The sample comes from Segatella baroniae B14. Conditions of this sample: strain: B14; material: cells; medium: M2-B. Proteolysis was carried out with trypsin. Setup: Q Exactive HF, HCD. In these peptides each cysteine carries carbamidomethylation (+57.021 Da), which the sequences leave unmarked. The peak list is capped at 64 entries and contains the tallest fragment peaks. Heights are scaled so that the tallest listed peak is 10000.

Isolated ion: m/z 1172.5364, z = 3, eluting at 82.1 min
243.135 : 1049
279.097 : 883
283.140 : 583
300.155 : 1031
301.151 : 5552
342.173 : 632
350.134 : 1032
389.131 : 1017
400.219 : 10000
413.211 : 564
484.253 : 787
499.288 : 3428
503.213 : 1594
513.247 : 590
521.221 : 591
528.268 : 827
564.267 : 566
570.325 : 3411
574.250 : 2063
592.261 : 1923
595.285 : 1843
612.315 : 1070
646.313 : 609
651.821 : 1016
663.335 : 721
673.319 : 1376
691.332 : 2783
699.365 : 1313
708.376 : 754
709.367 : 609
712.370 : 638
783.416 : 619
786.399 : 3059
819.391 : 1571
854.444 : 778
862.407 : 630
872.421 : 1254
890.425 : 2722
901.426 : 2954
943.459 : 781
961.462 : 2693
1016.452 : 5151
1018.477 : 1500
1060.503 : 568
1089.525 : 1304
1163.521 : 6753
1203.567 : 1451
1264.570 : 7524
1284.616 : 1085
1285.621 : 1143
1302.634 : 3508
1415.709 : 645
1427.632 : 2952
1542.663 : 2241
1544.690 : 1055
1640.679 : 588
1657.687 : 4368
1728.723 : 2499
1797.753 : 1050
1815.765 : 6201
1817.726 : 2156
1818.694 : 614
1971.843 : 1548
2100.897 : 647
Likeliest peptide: ELYDAVQAAGANVLEGVSADDYTFDDSEAVVD[Dehydrated]GK (confidence 0.90)
Mods: dehydration on D32
Formula: C152H227N37O59
Error: -0.7 ppm
Explained intensity: 86%
Cleavages seen: 28 of 33
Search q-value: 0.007
Species: Segatella baroniae
Measured neutral mass: 3514.587 Da
Fragment assignments:
243.135 : 1049 "b(2)"
279.097 : 883 "internal YD"
283.140 : 583 "y(3)-H2O"
300.155 : 1031 "internal LEG"
301.151 : 5552 "y(3)"
342.173 : 632 "?"
350.134 : 1032 "internal YDA"
389.131 : 1017 "internal SADD"
400.219 : 10000 "y(4)"
413.211 : 564 "?"
484.253 : 787 "?"
499.288 : 3428 "y(5)"
503.213 : 1594 "b(4)-H2O"
513.247 : 590 "?"
521.221 : 591 "b(4)"
528.268 : 827 "?"
564.267 : 566 "a(5)"
570.325 : 3411 "y(6)"
574.250 : 2063 "b(5)-H2O"
592.261 : 1923 "b(5)"
595.285 : 1843 "?"
612.315 : 1070 "?"
646.313 : 609 "?"
651.821 : 1016 "?"
663.335 : 721 "a(6)"
673.319 : 1376 "b(6)-H2O"
691.332 : 2783 "b(6)"
699.365 : 1313 "y(7)"
708.376 : 754 "?"
709.367 : 609 "?"
712.370 : 638 "?"
783.416 : 619 "?"
786.399 : 3059 "y(8)"
819.391 : 1571 "b(7)"
854.444 : 778 "?"
862.407 : 630 "?"
872.421 : 1254 "b(8)-H2O"
890.425 : 2722 "b(8)"
901.426 : 2954 "y(9)"
943.459 : 781 "b(9)-H2O"
961.462 : 2693 "b(9)"
1016.452 : 5151 "y(10)"
1018.477 : 1500 "b(10)"
1060.503 : 568 "?"
1089.525 : 1304 "b(11)"
1163.521 : 6753 "y(11)"
1203.567 : 1451 "b(12)"
1264.570 : 7524 "y(12)"
1284.616 : 1085 "b(13)-H2O"
1285.621 : 1143 "b(13)-H2O iso1"
1302.634 : 3508 "b(13)"
1415.709 : 645 "b(14)"
1427.632 : 2952 "y(13)"
1542.663 : 2241 "y(14)"
1544.690 : 1055 "?"
1640.679 : 588 "?"
1657.687 : 4368 "y(15)"
1728.723 : 2499 "y(16)"
1797.753 : 1050 "y(17)-H2O"
1815.765 : 6201 "y(17)"
1817.726 : 2156 "?"
1818.694 : 614 "?"
1971.843 : 1548 "y(19)"
2100.897 : 647 "y(20)"